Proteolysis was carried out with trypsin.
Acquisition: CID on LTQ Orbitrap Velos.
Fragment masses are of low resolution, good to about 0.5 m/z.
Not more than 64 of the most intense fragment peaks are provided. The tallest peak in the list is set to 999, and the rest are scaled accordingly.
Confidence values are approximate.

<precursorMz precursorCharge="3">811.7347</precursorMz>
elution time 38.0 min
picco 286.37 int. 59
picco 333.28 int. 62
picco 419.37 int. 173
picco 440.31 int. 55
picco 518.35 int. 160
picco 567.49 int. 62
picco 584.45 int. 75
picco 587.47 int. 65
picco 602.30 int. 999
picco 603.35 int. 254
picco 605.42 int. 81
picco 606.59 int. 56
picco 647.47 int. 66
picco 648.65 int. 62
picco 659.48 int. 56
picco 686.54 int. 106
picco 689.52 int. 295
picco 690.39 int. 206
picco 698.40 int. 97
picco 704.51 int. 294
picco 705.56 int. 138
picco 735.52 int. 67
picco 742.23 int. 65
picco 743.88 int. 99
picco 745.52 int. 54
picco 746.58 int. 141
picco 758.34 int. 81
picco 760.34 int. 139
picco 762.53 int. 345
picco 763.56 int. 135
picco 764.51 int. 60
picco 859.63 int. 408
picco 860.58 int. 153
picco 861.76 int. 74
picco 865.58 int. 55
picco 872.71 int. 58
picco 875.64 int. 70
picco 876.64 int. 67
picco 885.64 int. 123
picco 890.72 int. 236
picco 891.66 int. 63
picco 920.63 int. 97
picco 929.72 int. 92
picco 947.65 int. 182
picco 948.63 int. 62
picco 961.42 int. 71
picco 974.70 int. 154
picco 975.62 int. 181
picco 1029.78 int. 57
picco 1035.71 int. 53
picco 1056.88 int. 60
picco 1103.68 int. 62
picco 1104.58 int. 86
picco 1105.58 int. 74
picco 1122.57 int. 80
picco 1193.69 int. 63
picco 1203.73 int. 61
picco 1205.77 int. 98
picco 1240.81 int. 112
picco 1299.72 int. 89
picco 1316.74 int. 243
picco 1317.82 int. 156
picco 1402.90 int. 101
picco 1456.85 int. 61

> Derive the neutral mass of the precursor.
It is 2432.182 Da, since (m/z − 1.00728) × 3 gives that value.

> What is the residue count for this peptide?
23 residues long.

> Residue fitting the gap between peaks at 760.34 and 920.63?
The match is cysteine (C) with carbamidomethylation: gap 160.29, residue mass 160.03.

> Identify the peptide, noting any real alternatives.
(itraq8)-AAASVVSGPPVASDC(cam)ASPGDSAR
Est. probability: 0.99

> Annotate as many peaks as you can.
333.28 -> y3, 602.30 -> y6, 689.52 -> y7, 760.34 -> y8, 920.63 -> y9, 1122.57 -> y11, 1193.69 -> y12, 743.88 -> y15++, 865.58 -> y18++, 1029.78 -> y22++, 518.35 -> b3, 605.42 -> b4, 704.51 -> b5, 890.72 -> b7, 947.65 -> b8, 1240.81 -> b11, 584.45 -> y6-H2O, 587.47 -> b4-H2O, 872.71 -> b7-H2O, 929.72 -> b8-H2O, 419.37 -> a2, 686.54 -> b5-H2O or y14-H2O++, 603.35 -> y6 isotope, 705.56 -> b5 isotope, 891.66 -> b7 isotope, 948.63 -> b8 isotope

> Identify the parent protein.
Caskin-1 (Caskin1, Q8VHK2, Rattus norvegicus), residues 1346 to 1368.

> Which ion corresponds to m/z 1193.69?
The identity of the m/z 1193.69 peak is y12: the last 12 residues (ASDCASPGDSAR), charge 1+.

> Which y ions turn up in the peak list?
y3, y6, y7, y8, y9, y11, y12, y15, y18 and y22.